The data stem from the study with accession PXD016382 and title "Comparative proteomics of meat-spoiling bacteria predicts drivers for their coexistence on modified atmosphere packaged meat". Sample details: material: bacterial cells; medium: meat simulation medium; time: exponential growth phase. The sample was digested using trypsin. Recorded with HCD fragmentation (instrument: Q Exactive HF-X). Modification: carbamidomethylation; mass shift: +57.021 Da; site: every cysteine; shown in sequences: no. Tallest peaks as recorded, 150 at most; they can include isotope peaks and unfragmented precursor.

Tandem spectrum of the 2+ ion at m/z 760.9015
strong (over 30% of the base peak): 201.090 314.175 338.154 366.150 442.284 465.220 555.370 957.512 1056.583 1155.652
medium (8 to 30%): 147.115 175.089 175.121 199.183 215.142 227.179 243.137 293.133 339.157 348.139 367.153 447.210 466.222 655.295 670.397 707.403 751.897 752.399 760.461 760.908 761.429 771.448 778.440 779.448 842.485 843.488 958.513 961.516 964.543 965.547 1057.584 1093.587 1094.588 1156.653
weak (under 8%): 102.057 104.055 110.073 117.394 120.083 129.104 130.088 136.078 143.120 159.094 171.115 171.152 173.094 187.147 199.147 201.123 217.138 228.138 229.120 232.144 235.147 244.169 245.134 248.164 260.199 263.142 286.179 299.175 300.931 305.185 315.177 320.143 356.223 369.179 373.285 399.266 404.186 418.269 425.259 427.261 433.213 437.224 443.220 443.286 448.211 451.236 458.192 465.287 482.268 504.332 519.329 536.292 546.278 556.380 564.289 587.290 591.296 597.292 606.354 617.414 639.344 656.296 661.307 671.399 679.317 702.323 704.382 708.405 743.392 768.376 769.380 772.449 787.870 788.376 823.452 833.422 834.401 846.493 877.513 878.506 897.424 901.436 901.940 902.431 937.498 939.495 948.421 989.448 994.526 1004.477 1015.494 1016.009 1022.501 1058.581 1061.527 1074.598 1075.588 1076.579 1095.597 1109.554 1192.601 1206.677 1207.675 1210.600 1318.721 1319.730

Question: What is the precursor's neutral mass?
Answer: The expression (m/z − 1.00728) × 2 evaluates to 1519.788 Da.

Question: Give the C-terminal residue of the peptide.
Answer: It is arginine (R).

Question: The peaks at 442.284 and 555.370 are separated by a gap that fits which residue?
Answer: The peaks are 113.086 apart, matching leucine or isoleucine (L/I) with residue mass 113.084.

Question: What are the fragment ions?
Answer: 175.121 = y1, 232.144 = y2, 442.284 = y4, 555.370 = y5, 670.397 = y6, 771.448 = y7, 842.485 = y8, 957.512 = y9, 1056.583 = y10, 1155.652 = y11, 1318.721 = y12, 366.150 = b2, 465.220 = b3, 564.289 = b4, 679.317 = b5, 425.259 = y4-NH3, 939.495 = y9-H2O, 348.139 = b2-H2O, 447.210 = b3-H2O, 546.278 = b4-H2O, 661.307 = b5-H2O, 948.421 = b8-H2O, 175.089 = a1, 338.154 = a2, 437.224 = a3, 536.292 = a4, 751.897 = precursor-H2O++, 143.120 = internal-LG-CO, 171.115 = internal-LG, 171.152 = internal-VV-CO, 173.094 = internal-AT, 199.147 = internal-VV, 229.120 = internal-DI, 235.147 = internal-YV-CO, 263.142 = internal-YV, 314.175 = internal-VVD, 136.078 = immonium Y, 159.094 = immonium W, 315.177 = internal-VVD iso1, 339.157 = a2 iso1, 367.153 = b2 iso1, 443.286 = y4 iso1, 448.211 = b3-H2O iso1, 466.222 = b3 iso1, 671.399 = y6 iso1, 752.399 = precursor-H2O++ iso1, 772.449 = y7 iso1, 843.488 = y8 iso1, 958.513 = y9 iso1, 1057.584 = y10 iso1, 1058.581 = y10 iso2, 1156.653 = y11 iso1, 1319.730 = y12 iso1

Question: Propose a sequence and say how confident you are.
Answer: W(+15.99)YVVDATDIPLGR, 90%

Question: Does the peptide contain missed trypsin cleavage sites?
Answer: Missed sites: 0.

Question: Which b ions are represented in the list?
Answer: b2, b3, b4 and b5.

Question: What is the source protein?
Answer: Large ribosomal subunit protein uL13 (rplM, A0A2R7ZU51, Carnobacterium divergens), residues 16 to 28 (not unique: other genes encoding it, 1).

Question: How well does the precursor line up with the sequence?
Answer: Referenced to the computed m/z of 760.8908, the error is +14.0 ppm.